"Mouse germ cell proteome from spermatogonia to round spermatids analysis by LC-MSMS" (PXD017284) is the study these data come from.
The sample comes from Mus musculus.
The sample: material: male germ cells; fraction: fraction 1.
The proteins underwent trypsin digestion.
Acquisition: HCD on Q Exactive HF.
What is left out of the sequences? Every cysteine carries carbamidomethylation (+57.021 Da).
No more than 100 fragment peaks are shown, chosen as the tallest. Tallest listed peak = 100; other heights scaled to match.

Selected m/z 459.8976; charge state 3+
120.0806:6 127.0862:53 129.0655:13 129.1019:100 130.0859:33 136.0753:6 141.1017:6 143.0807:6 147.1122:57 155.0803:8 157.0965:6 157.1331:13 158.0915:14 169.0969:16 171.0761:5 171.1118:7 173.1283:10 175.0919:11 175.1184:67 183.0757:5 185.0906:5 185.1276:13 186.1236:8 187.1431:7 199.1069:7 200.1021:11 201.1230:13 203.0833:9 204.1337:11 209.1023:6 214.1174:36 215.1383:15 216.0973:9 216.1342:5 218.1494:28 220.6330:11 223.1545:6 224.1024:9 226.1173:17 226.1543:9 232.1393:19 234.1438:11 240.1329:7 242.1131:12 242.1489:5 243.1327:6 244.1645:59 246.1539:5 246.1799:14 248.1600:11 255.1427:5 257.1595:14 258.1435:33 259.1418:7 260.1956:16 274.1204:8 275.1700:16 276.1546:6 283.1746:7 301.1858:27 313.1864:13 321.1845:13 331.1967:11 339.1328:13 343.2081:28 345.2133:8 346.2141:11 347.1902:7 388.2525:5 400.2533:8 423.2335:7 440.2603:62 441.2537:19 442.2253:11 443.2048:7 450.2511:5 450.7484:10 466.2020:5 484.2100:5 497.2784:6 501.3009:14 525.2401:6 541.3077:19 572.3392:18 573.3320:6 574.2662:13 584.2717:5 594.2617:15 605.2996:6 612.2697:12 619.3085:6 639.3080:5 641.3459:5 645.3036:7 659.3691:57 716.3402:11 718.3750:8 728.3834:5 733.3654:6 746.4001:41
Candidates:
1. GASAHTSPQTPPAR: almost certain
Modifications: none
Elemental formula: C57H92N20O20
Precursor mass error: -6.3 ppm
Cleavages seen: 9 of 13
From protein: GTPase-activating Rap/Ran-GAP domain-like protein 3 (Garnl3, Q3V0G7)
Residues: 842-855
Protein's organism: Mus musculus
Measured neutral mass: 1376.671 Da
Order not fixed by the main ion series: G1-A2, A4-T6, P8-Q9
Ion assignments:
175.1184  y1
246.1539  y2
343.2081  y3
440.2603  y4
220.6330  y4²⁺
541.3077  y5
129.0655  b2
216.0973  b3
525.2401  b6
612.2697  b7
158.0915  y1-NH3
423.2335  y4-NH3
594.2617  b7-H2O